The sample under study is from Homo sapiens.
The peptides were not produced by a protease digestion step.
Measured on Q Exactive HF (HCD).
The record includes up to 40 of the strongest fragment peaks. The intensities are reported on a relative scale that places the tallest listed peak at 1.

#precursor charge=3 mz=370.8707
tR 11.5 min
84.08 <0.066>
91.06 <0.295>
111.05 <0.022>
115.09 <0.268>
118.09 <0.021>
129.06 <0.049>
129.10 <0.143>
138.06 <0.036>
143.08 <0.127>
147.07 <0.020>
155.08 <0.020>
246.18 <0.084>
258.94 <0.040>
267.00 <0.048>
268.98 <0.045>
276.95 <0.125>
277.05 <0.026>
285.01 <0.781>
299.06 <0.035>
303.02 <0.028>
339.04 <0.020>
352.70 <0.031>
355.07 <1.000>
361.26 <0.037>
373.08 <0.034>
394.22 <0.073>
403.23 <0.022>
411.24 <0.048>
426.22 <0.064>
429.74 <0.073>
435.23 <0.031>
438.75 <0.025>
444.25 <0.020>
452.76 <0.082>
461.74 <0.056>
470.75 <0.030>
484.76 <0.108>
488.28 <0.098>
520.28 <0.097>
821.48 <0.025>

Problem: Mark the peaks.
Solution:
y1+ +V: 118.09
y2+ +K: 246.18
y7+: 821.48
y7++: 411.24
y8++ +M(+15.99): 484.76
y9++ +A: 520.28
b2+ +AA: 143.08
y8-CH4SO++: 452.76
y9-CH4SO++: 488.28
a2+: 115.09
imm. K-NH3: 84.08

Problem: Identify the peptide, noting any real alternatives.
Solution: AAM(+15.99)NARPHKV, probability 99%

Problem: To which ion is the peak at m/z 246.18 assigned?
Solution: The ion y2+ accounts for m/z 246.18: the last 2 residues (KV), charge 1+.

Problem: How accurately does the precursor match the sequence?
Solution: Calculation gives m/z 370.8661, hence an error of +12.5 ppm.